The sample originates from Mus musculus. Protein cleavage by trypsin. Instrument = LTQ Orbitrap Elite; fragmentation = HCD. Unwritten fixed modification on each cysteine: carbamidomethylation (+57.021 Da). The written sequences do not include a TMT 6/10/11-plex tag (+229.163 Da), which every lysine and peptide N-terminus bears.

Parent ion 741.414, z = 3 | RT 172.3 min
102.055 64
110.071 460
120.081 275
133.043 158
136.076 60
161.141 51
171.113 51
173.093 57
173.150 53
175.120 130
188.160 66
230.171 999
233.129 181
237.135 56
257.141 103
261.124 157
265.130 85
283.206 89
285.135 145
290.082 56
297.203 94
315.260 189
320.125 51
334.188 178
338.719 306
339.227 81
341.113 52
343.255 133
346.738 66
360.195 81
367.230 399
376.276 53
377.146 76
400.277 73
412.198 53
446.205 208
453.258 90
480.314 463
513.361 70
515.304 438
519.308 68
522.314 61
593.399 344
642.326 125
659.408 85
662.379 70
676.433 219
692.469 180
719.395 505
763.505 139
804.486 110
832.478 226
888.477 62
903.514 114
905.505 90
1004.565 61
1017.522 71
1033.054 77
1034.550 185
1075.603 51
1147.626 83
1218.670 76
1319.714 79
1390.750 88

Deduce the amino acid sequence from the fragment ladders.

At charge 3+, a precursor m/z of 741.414 gives a neutral mass of 2221.220 Da.

y series, reading in from the C-terminus, initial value water plus a proton (19.018):
y1 175.120: +156.102 = R
y ion 676.433: +501.313 = a stretch of undetermined residues
y ion 905.505: +229.072 = a gap that fits D + N (order open)
y ion 1034.550: +129.045 = E
y ion 1147.626: +113.076 = L/I
y ion 1218.670: +71.044 = A
y ion 1319.714: +101.044 = T
y ion 1390.750: +71.036 = A
From the final y ion to the full peptide (MH+): 831.48 = a stretch of undetermined residues

b ions, from the N-terminus, starting at a proton (1.007):
b1 343.255: +342.248 = L/I with the terminal +229.16
b2 400.277: +57.022 = G
b3 515.304: +115.027 = D
b4 662.379: +147.075 = F
b5 719.395: +57.016 = G
b6 832.478: +113.083 = L/I
b7 903.514: +71.036 = A
b8 1004.565: +101.051 = T
b9 1075.603: +71.038 = A

These singly charged ions give only part of the sequence: LGDFGLATALE<gap 229.072><gap 501.313>R. L = Leu or Ile.

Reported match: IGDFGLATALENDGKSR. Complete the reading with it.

229.072 Da is ND, whose residues add up to 229.070.
501.313 Da is GK[TMT6plex]S, whose residues add up to 501.311.
Its calculated mass is 2221.211 Da, and the precursor gives 2221.220.

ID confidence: almost certain, 99%
Peak assignments: 102.06 -> imm. E, 120.08 -> imm. F, 175.12 -> y1, 230.17 -> intact tag, 315.26 -> a1, 320.13 -> internal GDF, 338.72 -> y4++, 343.26 -> b1, 377.15 -> internal GDFG, 400.28 -> b2, 453.26 -> y6++, 515.30 -> b3, 659.41 -> y4-NH3, 662.38 -> b4, 676.43 -> y4, 719.40 -> b5, 804.49 -> a6, 832.48 -> b6, 888.48 -> y6-NH3, 903.51 -> b7, 905.51 -> y6, 1004.57 -> b8, 1017.52 -> y7-NH3, 1034.55 -> y7, 1075.60 -> b9, 1147.63 -> y8, 1218.67 -> y9, 1319.71 -> y10, 1390.75 -> y11